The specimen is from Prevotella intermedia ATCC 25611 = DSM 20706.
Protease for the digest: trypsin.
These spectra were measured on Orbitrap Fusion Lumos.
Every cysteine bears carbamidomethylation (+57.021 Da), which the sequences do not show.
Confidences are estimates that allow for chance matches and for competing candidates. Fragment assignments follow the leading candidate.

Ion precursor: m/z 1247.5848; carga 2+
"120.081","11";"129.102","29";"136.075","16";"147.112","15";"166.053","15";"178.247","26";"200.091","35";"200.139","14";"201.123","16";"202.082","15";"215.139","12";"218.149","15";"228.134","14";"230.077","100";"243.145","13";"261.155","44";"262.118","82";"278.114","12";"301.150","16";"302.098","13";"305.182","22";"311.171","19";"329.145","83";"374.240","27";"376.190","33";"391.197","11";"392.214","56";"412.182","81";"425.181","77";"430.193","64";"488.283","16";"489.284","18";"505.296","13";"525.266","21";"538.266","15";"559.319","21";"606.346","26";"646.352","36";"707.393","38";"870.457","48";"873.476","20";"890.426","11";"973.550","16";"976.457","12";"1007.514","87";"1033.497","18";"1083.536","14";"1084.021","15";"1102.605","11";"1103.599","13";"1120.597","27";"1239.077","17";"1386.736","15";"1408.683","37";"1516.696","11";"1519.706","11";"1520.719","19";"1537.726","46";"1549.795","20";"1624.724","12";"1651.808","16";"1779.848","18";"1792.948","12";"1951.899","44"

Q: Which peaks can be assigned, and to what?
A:
m/z 147.112: y(1)
m/z 218.149: y(2)
m/z 305.182: y(3)
m/z 392.214: y(4)
m/z 505.296: y(5)
m/z 606.346: y(6)
m/z 707.393: y(7)
m/z 870.457: y(8)
m/z 1007.514: y(9)
m/z 1120.597: y(10)
m/z 1408.683: y(12)
m/z 1537.726: y(13)
m/z 1779.848: y(15)
m/z 890.426: y(15)²⁺
m/z 1951.899: y(17)
m/z 976.457: y(17)²⁺
m/z 230.077: b(2)
m/z 329.145: b(3)
m/z 430.193: b(4)
m/z 1624.724: b(14)
m/z 129.102: y(1)-H2O
m/z 200.139: y(2)-H2O
m/z 201.123: y(2)-NH3
m/z 1519.706: y(13)-H2O
m/z 1520.719: y(13)-NH3
m/z 412.182: b(4)-H2O
m/z 525.266: b(5)-H2O
m/z 202.082: a(2)
m/z 301.150: a(3)
m/z 1239.077: precursor-NH3²⁺
m/z 215.139: int. TL
m/z 302.098: int. GDE
m/z 136.075: immonium Y

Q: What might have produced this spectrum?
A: NDVTLGDEIECQIHYTTISSAK (high, 99%)
Probably mixed in: FNYIYNKYEGNIVNISANIGGK, charge 2, m/z 1246.13; its peaks: y(3) 261.155, b(2) 262.118, y(4) 374.240, b(3) 425.181, y(5) 488.283, b(4) 538.266, y(6) 559.319, y(7) 646.352, y(9) 873.476